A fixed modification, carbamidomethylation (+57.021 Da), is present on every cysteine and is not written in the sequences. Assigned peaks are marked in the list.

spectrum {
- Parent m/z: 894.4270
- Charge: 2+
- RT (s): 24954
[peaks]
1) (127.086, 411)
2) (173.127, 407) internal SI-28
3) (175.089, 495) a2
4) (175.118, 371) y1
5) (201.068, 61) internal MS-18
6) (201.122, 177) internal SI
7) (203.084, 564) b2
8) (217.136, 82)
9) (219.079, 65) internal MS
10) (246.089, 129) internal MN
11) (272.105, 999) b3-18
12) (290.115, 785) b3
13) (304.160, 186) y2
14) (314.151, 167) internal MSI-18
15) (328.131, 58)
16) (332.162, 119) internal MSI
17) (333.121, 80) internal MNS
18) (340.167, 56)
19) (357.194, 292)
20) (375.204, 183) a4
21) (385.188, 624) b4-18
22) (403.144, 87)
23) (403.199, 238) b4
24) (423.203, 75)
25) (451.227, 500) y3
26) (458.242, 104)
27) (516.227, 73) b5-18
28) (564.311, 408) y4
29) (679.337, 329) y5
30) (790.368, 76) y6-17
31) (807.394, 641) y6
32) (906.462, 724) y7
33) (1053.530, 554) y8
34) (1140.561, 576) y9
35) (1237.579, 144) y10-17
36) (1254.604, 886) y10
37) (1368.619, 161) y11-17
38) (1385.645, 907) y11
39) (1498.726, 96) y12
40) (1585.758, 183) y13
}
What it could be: {"AMSIMNSFVQDIFER": 0.99}
Modified residues: none
Calculated mass: 1786.8382 Da
Precursor error: +0.7 ppm
Matched intensity: 91%
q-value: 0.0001
Protein match: Histone H2B (TRIADDRAFT_27729, B3S2I2)
Position in protein: 57-71
Observed mass: 1786.839 Da

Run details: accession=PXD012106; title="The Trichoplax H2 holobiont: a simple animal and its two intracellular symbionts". Material from Trichoplax sp. H2 was analysed. Recorded for this sample: material: whole animals. Proteins were proteolysed with trypsin. How were the spectra acquired? On Q Exactive, using HCD.